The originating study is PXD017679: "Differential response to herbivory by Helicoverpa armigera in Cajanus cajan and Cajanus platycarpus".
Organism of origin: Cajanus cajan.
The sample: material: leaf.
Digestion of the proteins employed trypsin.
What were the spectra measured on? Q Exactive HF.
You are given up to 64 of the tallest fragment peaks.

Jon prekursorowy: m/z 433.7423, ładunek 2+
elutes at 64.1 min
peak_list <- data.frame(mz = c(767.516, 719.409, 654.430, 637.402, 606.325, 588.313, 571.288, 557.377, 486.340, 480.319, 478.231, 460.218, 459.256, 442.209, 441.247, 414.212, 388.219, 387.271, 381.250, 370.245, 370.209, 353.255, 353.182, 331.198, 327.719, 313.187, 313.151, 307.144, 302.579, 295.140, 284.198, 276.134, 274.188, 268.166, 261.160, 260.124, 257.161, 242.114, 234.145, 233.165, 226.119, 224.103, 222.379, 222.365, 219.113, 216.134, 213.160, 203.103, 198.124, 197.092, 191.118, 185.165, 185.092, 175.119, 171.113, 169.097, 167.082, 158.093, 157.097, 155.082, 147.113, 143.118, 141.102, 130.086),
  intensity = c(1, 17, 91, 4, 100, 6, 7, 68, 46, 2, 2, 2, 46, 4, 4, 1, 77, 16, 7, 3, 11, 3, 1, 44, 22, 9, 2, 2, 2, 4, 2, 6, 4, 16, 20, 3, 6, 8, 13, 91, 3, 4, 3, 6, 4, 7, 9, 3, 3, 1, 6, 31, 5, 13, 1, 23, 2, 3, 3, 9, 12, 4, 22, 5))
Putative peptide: FLFAGPSK - confident, 99%
Modifications: none; Chemical formula: C43H63N9O10; Error: +0.3 ppm; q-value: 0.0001; Observed mass: 865.470 Da; Residues the ladder does not order: none
Fragment ions:
mz,ion
130.086,y_1-NH3
147.113,y_1
155.082,internal GP
157.097,internal PS-CO
167.082,internal PS-H2O
185.092,internal PS
191.118,internal FA-CO
216.134,y_2-H2O
219.113,internal FA
224.103,internal GPS-H2O
226.119,internal AGP
233.165,a_2
234.145,y_2
242.114,internal GPS
261.160,b_2
276.134,internal FAG
313.151,internal AGPS
313.187,y_3-H2O
331.198,y_3
370.209,y_4-H2O
388.219,y_4
441.247,y_5-H2O
459.256,y_5
588.313,y_6-H2O
606.325,y_6
719.409,y_7
Likely interfering peptide: VLPAVIVR [z=2] - y_1 175.119, b_2 213.160, y_2 274.188, b_4 381.250, y_3 387.271, b_5 480.319, y_4 486.340, y_5 557.377, y_6 654.430, y_7 767.516